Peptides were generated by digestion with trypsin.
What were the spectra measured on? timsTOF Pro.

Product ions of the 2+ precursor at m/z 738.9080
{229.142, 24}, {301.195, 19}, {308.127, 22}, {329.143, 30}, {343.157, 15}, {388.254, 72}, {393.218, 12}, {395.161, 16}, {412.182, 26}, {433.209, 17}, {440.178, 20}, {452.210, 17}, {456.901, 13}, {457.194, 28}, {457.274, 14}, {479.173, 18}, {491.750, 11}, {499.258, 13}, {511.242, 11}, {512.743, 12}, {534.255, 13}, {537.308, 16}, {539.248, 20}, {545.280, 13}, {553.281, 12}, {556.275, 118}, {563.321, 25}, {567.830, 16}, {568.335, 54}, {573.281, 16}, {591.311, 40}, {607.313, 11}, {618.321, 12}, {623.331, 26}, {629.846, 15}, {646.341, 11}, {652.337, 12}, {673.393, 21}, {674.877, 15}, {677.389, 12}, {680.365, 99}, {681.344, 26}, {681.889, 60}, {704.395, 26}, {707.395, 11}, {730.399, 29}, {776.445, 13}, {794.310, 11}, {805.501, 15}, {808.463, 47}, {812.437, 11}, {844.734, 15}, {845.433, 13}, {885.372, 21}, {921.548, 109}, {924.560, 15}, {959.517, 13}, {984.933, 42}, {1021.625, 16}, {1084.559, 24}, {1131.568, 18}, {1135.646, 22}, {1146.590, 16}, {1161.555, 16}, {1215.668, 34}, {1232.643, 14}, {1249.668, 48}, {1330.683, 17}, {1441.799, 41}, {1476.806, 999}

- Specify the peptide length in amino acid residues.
  The peptide is 13 residues long.

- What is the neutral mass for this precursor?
  It comes to 1475.801 Da, via (m/z − 1.00728) × 2.

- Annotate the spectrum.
  388.254 is y_4; 680.365 is y_6 +YE; 808.463 is y_7 +K; 921.548 is y_8 +I; 567.830 is y_10(2+) +NV; 1249.668 is y_11 +D; 681.889 is y_12(2+) +L; 343.157 is b_3 +NLD; 556.275 is b_5 +NV; 545.280 is b_9(2+); 1146.590 is b_10 +G; 1330.683 is b_12 +IA; 1232.643 is y_11-NH3; 440.178 is b_4-NH3; 539.248 is b_5-NH3; 652.337 is b_6-NH3; 730.399 is prec-NH3(2+); 1476.806 is prec

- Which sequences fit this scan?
  #1 NLDNVIKYEGIAK	0.99

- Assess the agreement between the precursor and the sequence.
  The m/z calculates to 738.9065, so the error is +2.1 ppm.

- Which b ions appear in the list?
  b3, b5, b9, b10 and b12.

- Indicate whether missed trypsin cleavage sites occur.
  1, after K7.

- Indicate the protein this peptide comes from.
  Protein involved in gliding motility SprE (SAMN05444388_101895, A0A1M5HKA0), residues 392 to 404.